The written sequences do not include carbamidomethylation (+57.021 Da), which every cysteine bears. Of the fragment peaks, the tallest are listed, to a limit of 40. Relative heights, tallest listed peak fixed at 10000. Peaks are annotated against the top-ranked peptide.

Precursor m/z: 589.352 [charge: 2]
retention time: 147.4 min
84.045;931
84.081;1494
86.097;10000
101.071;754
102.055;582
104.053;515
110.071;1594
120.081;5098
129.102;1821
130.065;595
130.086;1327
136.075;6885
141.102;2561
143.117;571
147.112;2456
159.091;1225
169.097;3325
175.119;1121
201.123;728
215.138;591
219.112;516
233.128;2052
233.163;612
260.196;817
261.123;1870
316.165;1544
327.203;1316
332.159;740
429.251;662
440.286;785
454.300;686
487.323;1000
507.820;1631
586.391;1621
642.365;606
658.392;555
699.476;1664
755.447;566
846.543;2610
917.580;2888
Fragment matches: 147.112 is y1; 260.196 is y2; 487.323 is y4; 586.391 is y5; 699.476 is y6; 846.543 is y7; 917.580 is y8; 507.820 is y9++; 261.123 is b2; 332.159 is b3; 129.102 is y1-H2O; 130.086 is y1-NH3; 233.128 is a2; 141.102 is internal PA-CO; 169.097 is internal PA; 219.112 is internal AF; 316.165 is internal PAF; 327.203 is internal IVN; 429.251 is internal PAFI; 440.286 is internal IVNL; 84.081 is immonium K-NH3; 86.097 is immonium L/I; 120.081 is immonium F; 136.075 is immonium Y
Interpretation: YPAFIVNLIK
Conf.: confident, 99%
Other possibilities: none close
Mods: none
Chemical formula: C59H92N12O13
Explained intensity: 82%
Bond coverage: 8 of 9
From protein: Large ribosomal subunit protein bL20m (Mrpl20, Q9CQL4)
Protein positions: 83-92
Organism: Mus musculus
Neutral mass: 1176.689 Da

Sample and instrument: The sample analysed here came from Mus musculus. For digestion, trypsin was used. Instrument: Q Exactive Plus; fragmentation: HCD.